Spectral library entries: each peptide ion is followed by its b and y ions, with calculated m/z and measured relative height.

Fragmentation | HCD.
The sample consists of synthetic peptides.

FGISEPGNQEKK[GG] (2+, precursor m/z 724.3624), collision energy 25
205.097: 3.0 "b2"
261.156: 6.0 "y1"
318.181: 7.0 "b3"
389.251: 5.0 "y2"
405.213: 4.0 "b4"
457.738: 15.0 "y7^2+"
518.293: 3.0 "y3"
522.259: 1.0 "y8^2+"
534.256: 13.0 "b5"
565.775: 7.0 "y9^2+"
622.318: 5.0 "y10^2+"
646.352: 2.0 "y4"
650.828: 4.0 "y11^2+"
760.395: 2.0 "y5"
817.416: 4.0 "y6"
914.469: 100.0 "y7"
1043.512: 8.0 "y8"
1059.474: 2.0 "b10"
1130.544: 18.0 "y9"
1187.569: 2.0 "b11"

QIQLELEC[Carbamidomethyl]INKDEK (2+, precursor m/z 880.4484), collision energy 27
147.113: 17.0 "y1"
242.150: 63.0 "b2"
276.155: 78.0 "y2"
370.208: 59.0 "b3"
391.182: 38.0 "y3"
483.293: 22.0 "b4"
519.277: 15.0 "y4"
612.335: 34.0 "b5"
633.320: 38.0 "y5"
639.306: 8.0 "y10^2+"
695.848: 14.0 "y11^2+"
725.419: 14.0 "b6"
746.404: 18.0 "y6"
759.877: 100.0 "y12^2+"
807.396: 12.0 "b13^2+"
816.419: 30.0 "y13^2+"
854.462: 14.0 "b7"
906.435: 63.0 "y7"
1014.492: 8.0 "b8"
1035.478: 80.0 "y8"
1127.577: 5.0 "b9"
1148.562: 93.0 "y9"
1241.620: 4.0 "b10"
1277.604: 88.0 "y10"
1390.688: 80.0 "y11"
1484.741: 45.0 "b12"
1518.747: 58.0 "y12"
1613.784: 8.0 "b13"
1631.831: 5.0 "y13"

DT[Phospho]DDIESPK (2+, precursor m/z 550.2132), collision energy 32
147.113: 30.0 "y1"
244.166: 100.0 "y2"
297.048: 5.0 "b2"
331.198: 90.0 "y3"
460.240: 89.0 "y4"
527.102: 7.0 "b4"
573.324: 64.0 "y5"
688.351: 95.0 "y6"
803.378: 72.0 "y7"

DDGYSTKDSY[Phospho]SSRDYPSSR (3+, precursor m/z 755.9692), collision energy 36
175.119: 17.0 "y1"
231.061: 41.0 "b2"
262.151: 3.0 "y2"
288.083: 60.0 "b3"
349.183: 3.0 "y3"
440.717: 3.0 "y7^2+"
446.236: 33.0 "y4"
451.146: 6.0 "b4"
484.233: 5.0 "y8^2+"
527.749: 9.0 "y9^2+"
538.178: 4.0 "b5"
609.299: 73.0 "y5"
649.264: 9.0 "y10^2+"
692.780: 67.0 "y11^2+"
724.326: 13.0 "y6"
750.294: 100.0 "y12^2+"
771.791: 1.0 "b13^2+"
814.341: 44.0 "y13^2+"
829.304: 6.0 "b14^2+"
864.865: 44.0 "y14^2+"
882.348: 9.0 "b8"
908.381: 85.0 "y15^2+"
910.836: 1.0 "b15^2+"
989.913: 7.0 "y16^2+"
1018.423: 11.0 "y17^2+"
1384.553: 1.0 "y11"

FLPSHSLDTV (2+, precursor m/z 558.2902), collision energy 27
118.086: 6.0 "y1"
219.134: 9.0 "y2"
261.160: 28.0 "b2"
334.161: 1.0 "y3"
428.214: 46.0 "y8^2+"
484.756: 2.0 "y9^2+"
499.751: 2.0 "b9^2+"
671.336: 4.0 "y6"
758.368: 2.0 "y7"
782.420: 2.0 "b7"
855.421: 100.0 "y8"
897.446: 7.0 "b8"
998.494: 5.0 "b9"

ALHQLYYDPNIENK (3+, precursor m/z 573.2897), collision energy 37
147.113: 12.8 "y1"
261.156: 48.7 "y2"
322.187: 56.4 "b3"
357.693: 51.3 "y6^2+"
390.198: 30.8 "y3"
415.206: 2.6 "y7^2+"
450.246: 87.2 "b4"
503.282: 35.9 "y4"
563.330: 94.9 "b5"
617.325: 41.0 "y5"
714.378: 100.0 "y6"
726.393: 53.9 "b6"
829.405: 10.3 "y7"
889.457: 5.1 "b7"
992.468: 5.1 "y8"
1004.484: 10.3 "b8"

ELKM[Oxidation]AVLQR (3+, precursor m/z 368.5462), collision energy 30
175.119: 25.0 "y1"
208.634: 3.0 "y3^2+"
303.178: 28.0 "y2"
371.229: 2.0 "b3"
416.262: 100.0 "y3"
431.252: 2.0 "y7^2+"
515.330: 9.0 "y4"
518.264: 1.0 "b4"
586.367: 4.0 "y5"
589.301: 4.0 "b5"
733.403: 2.0 "y6"

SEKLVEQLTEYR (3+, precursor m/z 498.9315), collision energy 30
175.119: 7.0 "y1"
217.082: 8.0 "b2"
284.640: 7.0 "y4^2+"
338.182: 36.0 "y2"
341.182: 1.0 "y5^2+"
343.690: 7.0 "b6^2+"
345.177: 4.0 "b3"
407.719: 6.0 "b7^2+"
458.261: 13.0 "b4"
467.225: 28.0 "y3"
557.329: 18.0 "b5"
568.273: 100.0 "y4"
639.856: 6.0 "y10^2+"
681.357: 39.0 "y5"
686.372: 17.0 "b6"
809.415: 9.0 "y6"
814.430: 19.0 "b7"
938.458: 1.0 "y7"

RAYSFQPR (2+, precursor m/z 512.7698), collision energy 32
175.119: 25.0 "y1"
228.146: 5.0 "b2"
272.172: 21.0 "y2"
313.158: 3.0 "b5^2+"
377.188: 1.0 "b6^2+"
391.209: 4.0 "b3"
400.230: 5.0 "y3"
478.241: 20.0 "b4"
547.299: 9.0 "y4"
625.309: 42.0 "b5"
634.331: 20.0 "y5"
753.368: 100.0 "b6"
797.394: 41.0 "y6"
850.421: 12.0 "b7"
868.431: 70.0 "y7"

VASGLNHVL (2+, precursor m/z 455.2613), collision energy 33
132.102: 17.0 "y1"
171.113: 100.0 "b2"
231.170: 6.0 "y2"
258.145: 9.0 "b3"
368.229: 45.0 "y3"
370.208: 5.0 "y7^2+"
482.272: 31.0 "y4"
595.356: 10.0 "y5"
652.378: 29.0 "y6"
679.352: 39.0 "b7"
739.410: 87.0 "y7"
810.447: 52.0 "y8"